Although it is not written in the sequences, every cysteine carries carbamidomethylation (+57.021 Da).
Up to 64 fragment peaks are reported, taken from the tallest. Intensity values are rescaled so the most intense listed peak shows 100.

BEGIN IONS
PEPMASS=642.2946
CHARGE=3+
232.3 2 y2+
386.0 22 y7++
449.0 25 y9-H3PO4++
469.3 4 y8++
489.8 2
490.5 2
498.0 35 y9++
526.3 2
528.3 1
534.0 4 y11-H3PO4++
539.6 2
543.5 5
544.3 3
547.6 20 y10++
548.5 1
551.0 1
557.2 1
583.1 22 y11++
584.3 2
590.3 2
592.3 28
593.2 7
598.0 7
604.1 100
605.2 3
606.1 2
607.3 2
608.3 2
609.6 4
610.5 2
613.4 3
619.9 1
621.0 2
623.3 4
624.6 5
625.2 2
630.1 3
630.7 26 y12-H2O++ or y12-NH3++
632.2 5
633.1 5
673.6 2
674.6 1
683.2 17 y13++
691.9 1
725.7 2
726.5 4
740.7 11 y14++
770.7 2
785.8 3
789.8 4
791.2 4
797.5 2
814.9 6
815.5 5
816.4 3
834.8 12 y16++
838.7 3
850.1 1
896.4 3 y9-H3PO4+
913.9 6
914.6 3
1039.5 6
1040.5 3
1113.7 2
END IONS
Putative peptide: QESTDSLAVGS[+79.9663]PPKSEGR
Estimated confidence: very high, 98%
Molecular formula: C75H126N23O34P; Theoretical neutral mass: 1923.8575 Da; Explained intensity: 42%; Cleavages seen: 9 of 17; Residues whose order the peaks leave open: Q1-E2, S3-T4, S6-L7, P12-E16, G17-R18

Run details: The sample material stems from Arabidopsis thaliana. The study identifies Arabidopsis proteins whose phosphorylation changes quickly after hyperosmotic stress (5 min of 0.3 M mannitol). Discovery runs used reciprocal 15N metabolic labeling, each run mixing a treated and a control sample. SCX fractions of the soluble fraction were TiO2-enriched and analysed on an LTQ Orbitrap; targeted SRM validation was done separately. Sample details: strain: Columbia-0; genotype: wild type; time: 10 d growth, 5 min treatment; medium: modified Murashige and Skoog liquid medium with 1% sucrose; extract: soluble fraction, phosphopeptides enriched by TiO2; fraction: SCX fraction 8. The data come from LTQ Orbitrap. Fragment tolerance: 0.5 m/z.